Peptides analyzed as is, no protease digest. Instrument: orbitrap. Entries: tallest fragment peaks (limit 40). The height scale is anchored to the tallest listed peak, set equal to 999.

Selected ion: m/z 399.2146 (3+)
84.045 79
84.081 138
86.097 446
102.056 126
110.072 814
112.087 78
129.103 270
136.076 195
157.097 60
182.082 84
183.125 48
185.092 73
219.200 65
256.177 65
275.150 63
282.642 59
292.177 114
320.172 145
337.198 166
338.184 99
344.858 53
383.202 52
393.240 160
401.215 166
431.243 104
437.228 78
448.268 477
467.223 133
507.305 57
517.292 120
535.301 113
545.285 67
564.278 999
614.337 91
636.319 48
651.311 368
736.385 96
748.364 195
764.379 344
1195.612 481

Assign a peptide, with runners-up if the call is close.
* RYKPSPERY (0.99)

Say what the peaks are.
84.045 -> E-H2O immonium, 84.081 -> K-NH3 immonium, 102.056 -> E immonium, 112.087 -> R-NH3 immonium, 136.076 -> Y immonium, 157.097 -> int PS-CO, 182.082 -> y1, 185.092 -> int PS, 282.642 -> y4 2+, 292.177 -> a2, 320.172 -> b2, 338.184 -> y2, 383.202 -> int PER, 431.243 -> b3-NH3, 448.268 -> b3, 467.223 -> y3, 564.278 -> y4, 614.337 -> b5-H2O, 651.311 -> y5, 748.364 -> y6

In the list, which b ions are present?
b2 and b3.

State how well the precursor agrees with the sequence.
The calculated m/z is 399.2121, so the error is +6.2 ppm.